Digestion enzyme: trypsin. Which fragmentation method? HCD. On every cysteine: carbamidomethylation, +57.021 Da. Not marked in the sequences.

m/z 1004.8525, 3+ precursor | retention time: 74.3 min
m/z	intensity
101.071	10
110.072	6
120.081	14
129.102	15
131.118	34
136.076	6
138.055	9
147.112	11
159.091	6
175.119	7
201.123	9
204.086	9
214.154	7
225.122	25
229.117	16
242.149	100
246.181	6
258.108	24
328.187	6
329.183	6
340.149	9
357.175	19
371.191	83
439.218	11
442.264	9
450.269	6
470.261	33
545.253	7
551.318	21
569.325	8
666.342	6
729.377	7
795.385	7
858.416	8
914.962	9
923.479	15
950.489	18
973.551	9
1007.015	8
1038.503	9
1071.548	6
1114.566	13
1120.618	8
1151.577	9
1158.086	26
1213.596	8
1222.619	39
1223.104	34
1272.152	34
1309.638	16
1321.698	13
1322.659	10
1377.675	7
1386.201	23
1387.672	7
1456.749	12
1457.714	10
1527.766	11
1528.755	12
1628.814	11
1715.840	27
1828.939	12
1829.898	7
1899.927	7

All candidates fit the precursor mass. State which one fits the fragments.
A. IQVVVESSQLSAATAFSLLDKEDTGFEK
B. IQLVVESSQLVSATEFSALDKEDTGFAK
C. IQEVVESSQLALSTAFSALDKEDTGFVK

Answer: C
Matched b and y fragment ions: 4 for A, 3 for B and 29 for C.

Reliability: 99%
Assignments: 242.149 -> b2, 371.191 -> b3, 1222.619 -> y11, 1223.104 -> b23-NH3++, 1272.152 -> y24++, 470.261 -> b4, 1715.840 -> y16, 1158.086 -> y22++, 225.122 -> b2-NH3, 258.108 -> internal-QE, 1386.201 -> y26++, 551.318 -> y5, 357.175 -> internal-QEV, 950.489 -> y18++, 229.117 -> internal-EV, 1309.638 -> y12, 129.102 -> y1-H2O, 923.479 -> y8, 120.081 -> F immonium, 1321.698 -> y25++, 1114.566 -> y21++, 1456.749 -> y13, 1828.939 -> y17, 1527.766 -> y14, 1628.814 -> y15, 147.112 -> y1, 101.071 -> Q immonium, 201.123 -> internal-LS, 1038.503 -> y9, 1151.577 -> y10, 442.264 -> a4, 914.962 -> y17++, 1007.015 -> y19++, 858.416 -> y16++, 1213.596 -> y23-H2O++, 569.325 -> b5, 795.385 -> y7, 1377.675 -> y26-NH3++, 214.154 -> a2, 329.183 -> internal-SQL, 328.187 -> internal-EVV, 450.269 -> y4, 246.181 -> y2, 666.342 -> y6